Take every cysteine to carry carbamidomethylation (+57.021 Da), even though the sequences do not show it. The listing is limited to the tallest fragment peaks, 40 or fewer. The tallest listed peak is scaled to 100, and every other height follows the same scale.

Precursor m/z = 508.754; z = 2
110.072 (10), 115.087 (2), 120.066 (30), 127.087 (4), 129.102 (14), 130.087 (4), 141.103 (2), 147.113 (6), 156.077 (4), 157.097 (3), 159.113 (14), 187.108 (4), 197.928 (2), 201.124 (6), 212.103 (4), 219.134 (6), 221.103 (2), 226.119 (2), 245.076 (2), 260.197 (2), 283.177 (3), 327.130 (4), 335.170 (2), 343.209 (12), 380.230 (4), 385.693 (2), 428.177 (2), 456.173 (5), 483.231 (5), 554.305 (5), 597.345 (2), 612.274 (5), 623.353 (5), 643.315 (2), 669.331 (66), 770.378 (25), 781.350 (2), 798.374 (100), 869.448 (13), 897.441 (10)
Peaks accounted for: 120.07 y1 +T, 219.13 y2 +V, 187.11 b2 +SV, 343.21 b3 +R, 554.31 b5 +PN, 669.33 b6 +D, 335.17 b6 2+, 798.37 b7 +E, 897.44 b8 +V, 201.12 y2-H2O, 781.35 b7-NH3, 159.11 a2, 770.38 a7, 869.45 a8, 212.10 int PN, 245.08 int DE, 327.13 int PND, 456.17 int PNDE, 483.23 int RPND
Call: SVRPNDEVT (prob. 0.99)
Chemical formula: C41H69N13O17
Theoretical neutral mass: 1015.4934 Da
Share of listed intensity explained: 80%
Species: Homo sapiens
Specificity: one end was not made by the enzyme
Residues whose order the peaks leave open: S1-V2, P4-N5

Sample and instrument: Organism of origin: Homo sapiens. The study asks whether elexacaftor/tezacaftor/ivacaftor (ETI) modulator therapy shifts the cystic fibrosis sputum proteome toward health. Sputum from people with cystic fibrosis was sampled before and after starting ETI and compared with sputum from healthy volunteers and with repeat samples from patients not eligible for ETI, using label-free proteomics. Recorded for this sample: material: sputum. Digestion enzyme: trypsin. Data acquired on Q Exactive HF.